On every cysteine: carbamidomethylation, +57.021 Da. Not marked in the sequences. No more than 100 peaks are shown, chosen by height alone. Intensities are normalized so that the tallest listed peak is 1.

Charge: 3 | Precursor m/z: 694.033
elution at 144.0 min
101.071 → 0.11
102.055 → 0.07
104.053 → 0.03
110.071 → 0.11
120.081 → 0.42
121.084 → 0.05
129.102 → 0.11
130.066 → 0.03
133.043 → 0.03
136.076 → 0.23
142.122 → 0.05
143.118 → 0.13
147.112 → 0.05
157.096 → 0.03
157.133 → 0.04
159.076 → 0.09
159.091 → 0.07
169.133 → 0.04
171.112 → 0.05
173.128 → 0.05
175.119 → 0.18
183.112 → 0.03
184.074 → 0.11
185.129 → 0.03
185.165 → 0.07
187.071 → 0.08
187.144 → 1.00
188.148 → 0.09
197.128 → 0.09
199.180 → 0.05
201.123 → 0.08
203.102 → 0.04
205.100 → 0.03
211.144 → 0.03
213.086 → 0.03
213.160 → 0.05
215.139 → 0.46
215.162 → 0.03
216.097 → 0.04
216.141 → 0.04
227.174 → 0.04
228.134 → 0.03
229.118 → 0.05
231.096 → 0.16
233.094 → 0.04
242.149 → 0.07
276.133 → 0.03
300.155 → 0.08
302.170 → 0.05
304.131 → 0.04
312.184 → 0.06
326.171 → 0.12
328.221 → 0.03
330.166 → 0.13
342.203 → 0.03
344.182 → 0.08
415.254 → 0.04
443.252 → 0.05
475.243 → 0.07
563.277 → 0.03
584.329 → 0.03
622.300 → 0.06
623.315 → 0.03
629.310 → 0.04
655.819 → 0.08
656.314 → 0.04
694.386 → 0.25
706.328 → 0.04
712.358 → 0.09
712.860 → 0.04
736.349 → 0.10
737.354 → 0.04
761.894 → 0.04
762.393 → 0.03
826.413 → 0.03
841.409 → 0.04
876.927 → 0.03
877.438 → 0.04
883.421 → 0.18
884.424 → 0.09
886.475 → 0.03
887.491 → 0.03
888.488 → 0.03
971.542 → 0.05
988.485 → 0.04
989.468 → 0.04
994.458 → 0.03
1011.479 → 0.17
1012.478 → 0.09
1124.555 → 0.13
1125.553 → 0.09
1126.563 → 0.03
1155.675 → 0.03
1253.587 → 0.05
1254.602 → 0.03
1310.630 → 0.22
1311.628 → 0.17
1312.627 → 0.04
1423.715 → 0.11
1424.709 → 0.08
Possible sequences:
#1 TIITEVLGELQFNFYHR, probability 0.99
PTMs: none
Molecular formula: C97H146N24O27
Monoisotopic mass: 2079.0789 Da
Matched intensity: 78%
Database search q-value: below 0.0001
Species: Mus musculus
Neutral mass: 2079.077 Da
Ions assigned:
101.07 imm(Q)
102.06 imm(E)
110.07 imm(H)
120.08 imm(F)
121.08 imm(F) M+1
136.08 imm(Y)
143.12 internal-LG-CO
159.08 internal-GE-CO
171.11 internal-LG
175.12 y1+
185.17 internal-VL-CO
187.07 internal-GE
187.14 a2+
188.15 a2+ M+1
197.13 b2-H2O+
199.18 internal-II-CO
201.12 internal-EV-CO
203.10 internal-TE-CO
213.09 internal-TE-H2O
213.16 internal-VL
215.14 b2+
216.14 b2+ M+1
227.17 internal-II
229.12 internal-EV
231.10 internal-TE
242.15 internal-LQ
276.13 internal-QF
300.16 internal-LGE
326.17 internal-ITE-H2O
328.22 b3+
330.17 internal-TEV
342.20 internal-EVL
344.18 internal-ITE
443.25 internal-ITEV
475.24 y3+
622.30 y4+
655.82 y10++
656.31 y10++ M+1
712.36 y11++
712.86 y11++ M+1
736.35 y5+
737.35 y5+ M+1
761.89 y12++
762.39 y12++ M+1
826.41 y13++
876.93 y14++
883.42 y6+
884.42 y6+ M+1
994.46 y7-NH3+
1011.48 y7+
1012.48 y7+ M+1
1124.56 y8+
1125.55 y8+ M+1
1126.56 y8+ M+2
1253.59 y9+
1310.63 y10+
1311.63 y10+ M+1
1312.63 y10+ M+2
1423.72 y11+
1424.71 y11+ M+1

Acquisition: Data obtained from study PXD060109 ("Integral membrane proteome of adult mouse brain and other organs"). Sampled organism(s): Mus musculus. Experimental condition: genotype: wild type; material: intestine; extract: integral membrane fraction (carbonate-extracted); time: adult. The peptides result from digestion with trypsin.